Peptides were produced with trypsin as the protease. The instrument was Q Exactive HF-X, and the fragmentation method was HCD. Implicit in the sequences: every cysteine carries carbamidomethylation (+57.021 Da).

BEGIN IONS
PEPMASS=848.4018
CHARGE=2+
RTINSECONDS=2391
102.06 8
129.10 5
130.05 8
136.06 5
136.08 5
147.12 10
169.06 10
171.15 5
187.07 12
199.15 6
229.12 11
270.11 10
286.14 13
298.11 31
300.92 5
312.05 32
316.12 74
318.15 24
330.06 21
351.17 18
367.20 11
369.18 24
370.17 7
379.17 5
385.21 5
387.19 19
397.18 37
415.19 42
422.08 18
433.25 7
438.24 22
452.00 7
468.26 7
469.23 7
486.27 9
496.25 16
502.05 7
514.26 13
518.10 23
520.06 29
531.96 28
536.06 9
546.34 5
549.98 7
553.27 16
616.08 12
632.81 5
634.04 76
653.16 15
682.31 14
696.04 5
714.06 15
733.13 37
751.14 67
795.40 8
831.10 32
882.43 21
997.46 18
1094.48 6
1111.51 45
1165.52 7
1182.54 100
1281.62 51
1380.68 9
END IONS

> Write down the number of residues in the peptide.
The peptide has 16 residues.

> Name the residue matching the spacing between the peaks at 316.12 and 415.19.
Delta = 99.07; match: valine (V) (residue mass 99.07).

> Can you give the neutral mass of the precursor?
Neutral mass = 2 × (m/z − 1.00728) = 1694.789 Da.

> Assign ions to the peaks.
a1 = 102.06 | y1-H2O = 129.10 | Y immonium = 136.08 | y1 = 147.12 | b2-H2O = 169.06 | internal VV-CO = 171.15 | b2 = 187.07 | internal VV = 199.15 | internal EV = 229.12 | internal GEV = 286.14 | b3-H2O = 298.11 | b3 = 316.12 | y3 = 367.20 | internal GEVV = 385.21 | a4 = 387.19 | b4-H2O = 397.18 | b4 = 415.19 | y4 = 438.24 | b5-H2O = 496.25 | b5 = 514.26 | y5 = 553.27 | y6 = 682.31 | y7 = 795.40 | y8 = 882.43 | y9 = 997.46 | y10-NH3 = 1094.48 | y10 = 1111.51 | y11-NH3 = 1165.52 | y11 = 1182.54 | y12 = 1281.62 | y13 = 1380.68

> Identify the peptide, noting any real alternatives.
EGEVVANDSLEDAGYK
Match probability: 99%

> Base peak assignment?
It is y11 at m/z 1182.54: the last 11 residues (ANDSLEDAGYK), charge 1+.